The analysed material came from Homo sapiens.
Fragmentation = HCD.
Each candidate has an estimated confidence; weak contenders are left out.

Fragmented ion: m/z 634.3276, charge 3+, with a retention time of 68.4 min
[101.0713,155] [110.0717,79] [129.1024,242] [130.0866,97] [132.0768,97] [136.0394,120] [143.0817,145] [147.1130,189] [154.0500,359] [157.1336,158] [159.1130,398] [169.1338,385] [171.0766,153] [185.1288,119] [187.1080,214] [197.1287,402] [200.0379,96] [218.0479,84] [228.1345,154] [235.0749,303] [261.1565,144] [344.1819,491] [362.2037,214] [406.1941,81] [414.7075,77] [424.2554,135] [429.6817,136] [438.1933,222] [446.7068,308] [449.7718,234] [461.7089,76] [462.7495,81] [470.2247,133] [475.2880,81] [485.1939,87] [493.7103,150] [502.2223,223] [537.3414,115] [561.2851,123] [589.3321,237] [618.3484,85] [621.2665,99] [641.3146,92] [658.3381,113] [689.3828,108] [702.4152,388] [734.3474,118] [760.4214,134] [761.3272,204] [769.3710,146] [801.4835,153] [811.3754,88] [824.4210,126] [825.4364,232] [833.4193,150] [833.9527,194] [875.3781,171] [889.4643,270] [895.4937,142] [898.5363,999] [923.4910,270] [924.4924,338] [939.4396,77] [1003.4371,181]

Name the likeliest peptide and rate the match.
SM[Oxidation]ANRGQNQPVLNITNK, probability 0.99

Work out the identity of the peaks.
- 101.07: imm(Q)
- 129.10: y1-H2O
- 130.09: y1-NH3
- 147.11: y1
- 171.08: b2-CH4SO
- 235.07: b2
- 261.16: y2
- 362.20: y3
- 424.26: int PVLN
- 429.68: b8-NH3++
- 438.19: b8++
- 449.77: y8++
- 475.29: y4
- 493.71: b9-NH3++
- 502.22: b9++
- 537.34: int PVLNI
- 589.33: y5
- 702.42: y6
- 801.48: y7
- 811.38: b8-CH4SO
- 825.44: y15-NH3++
- 833.95: y15++
- 875.38: b8
- 898.54: y8
- 939.44: b9-CH4SO
- 1003.44: b9

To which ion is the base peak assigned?
The peak at m/z 898.5363 is assigned to y8, which represents the last 8 residues (PVLNITNK), charge 1+.